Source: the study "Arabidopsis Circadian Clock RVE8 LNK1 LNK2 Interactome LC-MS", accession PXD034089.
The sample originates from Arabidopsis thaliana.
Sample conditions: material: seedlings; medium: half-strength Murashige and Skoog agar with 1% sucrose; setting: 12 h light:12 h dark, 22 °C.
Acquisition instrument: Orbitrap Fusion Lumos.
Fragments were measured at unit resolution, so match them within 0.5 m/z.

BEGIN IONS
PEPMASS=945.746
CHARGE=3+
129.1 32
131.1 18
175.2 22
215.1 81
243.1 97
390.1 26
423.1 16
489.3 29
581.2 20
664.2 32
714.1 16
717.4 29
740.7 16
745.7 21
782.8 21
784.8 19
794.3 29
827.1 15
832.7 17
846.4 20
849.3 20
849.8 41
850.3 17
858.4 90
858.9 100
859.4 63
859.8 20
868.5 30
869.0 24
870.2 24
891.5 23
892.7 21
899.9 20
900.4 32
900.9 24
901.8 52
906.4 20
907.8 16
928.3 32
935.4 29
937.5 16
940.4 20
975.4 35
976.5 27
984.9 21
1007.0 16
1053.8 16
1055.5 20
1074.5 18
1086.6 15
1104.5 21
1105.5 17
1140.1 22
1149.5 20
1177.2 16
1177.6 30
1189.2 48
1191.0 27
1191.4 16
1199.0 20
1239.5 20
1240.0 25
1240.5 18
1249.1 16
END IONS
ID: LET[+79.9663]GGTSAAAT[+79.9663]PKEEKEEEEVVSQR, 55%; or LETGGTS[+79.9663]AAAT[+79.9663]PKEEKEEEEVVSQR, 30%; or LETGGT[+79.9663]SAAAT[+79.9663]PKEEKEEEEVVSQR, 15%
Same sequence; the site is what is uncertain.
Neutral mass: 2834.216 Da
Ion assignments, assuming the first:
ion	m/z
y1	175.2
y3	390.1
y4	489.3
y6	717.4
y7	846.4
y8	975.4
y9	1104.5
y12^2	745.7
y14^2	858.9
y18^2	1055.5
y20^2	1149.5
b2	243.1
y15-98^2	899.9
y16-98^2	935.4
a2	215.1
b18^3 or b13-18^2	664.2
y8 13C	976.5
y9 13C	1105.5